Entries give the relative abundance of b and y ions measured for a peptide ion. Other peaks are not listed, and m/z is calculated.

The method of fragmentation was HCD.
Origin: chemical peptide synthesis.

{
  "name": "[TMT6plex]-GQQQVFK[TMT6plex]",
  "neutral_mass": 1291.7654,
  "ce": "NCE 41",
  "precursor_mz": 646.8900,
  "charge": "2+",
  "msms": [[671.37, 100, "b4"], [376.28, 92, "y1"], [523.34, 74, "y2"], [770.44, 62, "b5"], [415.25, 31, "b2"], [543.31, 28, "b3"], [622.41, 25, "y3"], [750.47, 23, "y4"], [287.19, 17, "b1"]]
}

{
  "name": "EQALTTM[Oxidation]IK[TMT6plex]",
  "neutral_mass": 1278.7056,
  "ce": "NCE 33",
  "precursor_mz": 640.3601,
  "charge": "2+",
  "msms": [[376.28, 100, "y1"], [838.49, 59, "y5"], [489.36, 49, "y2"], [737.44, 49, "y4"], [329.15, 43, "b3"], [636.40, 31, "y3"], [258.11, 28, "b2"], [951.57, 14, "y6"], [369.23, 11, "y4^2+"], [1022.61, 11, "y7"], [419.75, 9, "y5^2+"], [442.23, 8, "b4"]]
}

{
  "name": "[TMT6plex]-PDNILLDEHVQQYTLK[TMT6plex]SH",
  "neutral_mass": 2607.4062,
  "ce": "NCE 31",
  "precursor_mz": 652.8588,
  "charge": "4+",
  "msms": [[669.38, 100, "b4"], [638.84, 83, "b9^2+"], [789.44, 83, "b16^3+"], [818.45, 83, "b17^3+"], [156.08, 75, "y1"], [556.29, 67, "b3"], [243.11, 58, "y2"], [782.46, 58, "b5"], [857.44, 58, "y12^2+"], [913.98, 58, "y13^2+"], [1010.57, 58, "b7"], [647.35, 50, "y14^3+"], [666.88, 50, "y9^2+"], [533.62, 42, "y11^3+"], [735.41, 42, "y10^2+"], [816.43, 42, "b12^2+"], [688.37, 33, "b10^2+"], [752.40, 33, "b11^2+"], [1139.61, 33, "b8"], [357.23, 25, "y4^2+"], [600.37, 25, "y3"], [490.61, 17, "y10^3+"], [571.96, 17, "y12^3+"], [713.45, 17, "y4"], [799.93, 17, "y11^2+"], [895.55, 17, "b6"], [897.96, 17, "b13^2+"], [970.53, 17, "y14^2+"], [300.69, 8, "y3^2+"], [553.31, 8, "y7^2+"]]
}

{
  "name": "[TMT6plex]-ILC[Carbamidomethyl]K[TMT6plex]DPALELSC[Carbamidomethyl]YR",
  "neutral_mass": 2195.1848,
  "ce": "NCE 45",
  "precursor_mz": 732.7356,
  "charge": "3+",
  "msms": [[1108.55, 100, "y9"], [544.83, 55, "b5^2+"], [343.25, 49, "b1"], [175.12, 35, "y1"], [698.33, 21, "y5"], [456.34, 18, "b2"], [628.88, 17, "b7^2+"], [616.37, 10, "b3"], [338.18, 9, "y2"], [685.42, 9, "b8^2+"], [585.24, 8, "y4"], [749.94, 8, "b9^2+"], [827.37, 7, "y6"], [940.46, 7, "y7"], [487.32, 5, "b4^2+"], [498.21, 4, "y3"], [593.36, 4, "b6^2+"], [1011.49, 4, "y8"], [1223.57, 3, "y10"], [1088.65, 2, "b5"]]
}

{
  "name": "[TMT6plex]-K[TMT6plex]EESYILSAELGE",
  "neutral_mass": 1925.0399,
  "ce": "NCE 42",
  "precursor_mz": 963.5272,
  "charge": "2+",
  "msms": [[604.85, 100, "b6^2+"], [661.39, 33, "b7^2+"], [1095.61, 27, "b5"], [932.55, 25, "b4"], [205.08, 22, "y2"], [587.43, 20, "b1"], [845.51, 15, "b3"], [148.06, 13, "y1"], [716.47, 11, "b2"], [704.91, 9, "b8^2+"], [1208.69, 9, "b6"], [318.17, 4, "y3"], [740.43, 2, "b9^2+"], [1321.78, 2, "b7"]]
}

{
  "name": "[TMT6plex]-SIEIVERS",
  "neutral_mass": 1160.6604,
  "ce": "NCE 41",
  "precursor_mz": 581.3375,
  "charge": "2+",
  "msms": [[559.33, 100, "b3"], [672.41, 70, "b4"], [603.35, 23, "y5"], [262.15, 21, "y2"], [900.52, 19, "b6"], [317.20, 18, "b1"], [771.48, 18, "b5"], [430.29, 15, "b2"], [845.47, 11, "y7"], [732.39, 7, "y6"], [106.05, 6, "y1"], [490.26, 6, "y4"]]
}

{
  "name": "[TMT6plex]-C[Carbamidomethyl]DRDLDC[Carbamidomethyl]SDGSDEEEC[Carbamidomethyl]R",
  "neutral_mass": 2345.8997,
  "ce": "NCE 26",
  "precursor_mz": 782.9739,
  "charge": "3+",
  "msms": [[502.74, 100, "b6^2+"], [683.78, 75, "b9^2+"], [813.32, 50, "b12^2+"], [981.36, 50, "y8"], [1006.89, 50, "b15^2+"], [335.15, 25, "y2"], [1343.45, 25, "y11"]]
}

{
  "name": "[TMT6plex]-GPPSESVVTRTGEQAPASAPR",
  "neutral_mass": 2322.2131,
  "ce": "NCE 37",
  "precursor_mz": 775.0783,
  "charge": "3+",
  "msms": [[1084.54, 100, "y11"], [287.19, 88, "b1"], [598.33, 50, "y6"], [813.93, 50, "y16^2+"], [272.17, 38, "y2"], [763.90, 38, "b13^2+"], [784.40, 38, "b6"], [797.43, 38, "y8"], [863.45, 38, "b15^2+"], [1019.02, 38, "y20^2+"], [175.12, 25, "y1"], [620.35, 25, "b10^2+"], [669.37, 25, "y7"], [697.37, 25, "b5"], [827.93, 25, "b14^2+"], [883.47, 25, "b7"], [970.50, 25, "y19^2+"], [982.54, 25, "b8"], [983.49, 25, "y10"], [991.01, 25, "b18^2+"], [384.24, 12, "b2"], [1026.53, 12, "b19^2+"], [1075.06, 12, "b20^2+"]]
}

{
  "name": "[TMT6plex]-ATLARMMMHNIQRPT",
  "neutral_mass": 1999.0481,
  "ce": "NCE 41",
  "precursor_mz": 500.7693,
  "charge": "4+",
  "msms": [[568.30, 100, "b8^2+"], [501.28, 89, "y4"], [502.78, 88, "b7^2+"], [371.74, 50, "b5^2+"], [614.36, 34, "y5"], [728.40, 33, "y6"], [437.26, 32, "b6^2+"], [217.12, 29, "y2"], [402.26, 24, "b2"], [636.83, 24, "b9^2+"], [301.21, 23, "b1"], [462.91, 18, "b10^3+"], [373.22, 13, "y3"], [515.34, 13, "b3"], [693.85, 10, "b10^2+"], [1004.56, 8, "b7"], [586.38, 7, "b4"], [120.07, 6, "y1"], [424.89, 5, "b9^3+"], [433.24, 5, "y7^2+"], [865.46, 4, "y7"]]
}